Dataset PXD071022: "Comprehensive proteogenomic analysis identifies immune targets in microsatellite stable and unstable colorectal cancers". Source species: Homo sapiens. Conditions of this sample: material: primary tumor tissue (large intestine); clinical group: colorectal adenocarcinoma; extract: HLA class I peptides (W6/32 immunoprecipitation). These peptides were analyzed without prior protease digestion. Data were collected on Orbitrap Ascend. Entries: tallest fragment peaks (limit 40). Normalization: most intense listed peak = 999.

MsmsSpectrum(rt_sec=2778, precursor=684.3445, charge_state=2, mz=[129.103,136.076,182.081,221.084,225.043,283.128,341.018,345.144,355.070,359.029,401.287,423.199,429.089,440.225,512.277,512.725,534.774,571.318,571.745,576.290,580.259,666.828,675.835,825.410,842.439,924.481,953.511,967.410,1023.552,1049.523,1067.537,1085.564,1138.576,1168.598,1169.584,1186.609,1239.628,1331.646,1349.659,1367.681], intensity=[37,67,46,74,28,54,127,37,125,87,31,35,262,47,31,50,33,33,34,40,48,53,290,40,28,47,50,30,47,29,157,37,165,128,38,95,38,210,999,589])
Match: QTDVERIKDTY (confidence 99%)
Elemental formula: C58H94N16O22
Calculated monoisotopic mass: 1366.6729 Da
Error: +1.2 ppm
Backbone bonds with an ion: 7 of 10
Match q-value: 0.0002
Protein match: Laminin subunit alpha-3 (LAMA3, Q16787)
Protein positions: 2310-2320
Organism: Homo sapiens
Observed mass: 1366.674 Da
Residues whose order the peaks leave open: E5-I7, K8-D9
Peak identities: 136.076 Y immonium, 182.081 y1, 283.128 y2, 345.144 b3, 512.277 y8^2, 534.774 b9-17^2, 675.835 precursor-17^2, 825.410 b7-17, 842.439 b7, 924.481 y7, 953.511 b8-17, 1023.552 y8, 1085.564 b9, 1138.576 y9, 1168.598 b10-18, 1169.584 b10-17, 1186.609 b10, 1239.628 y10, 1367.681 precursor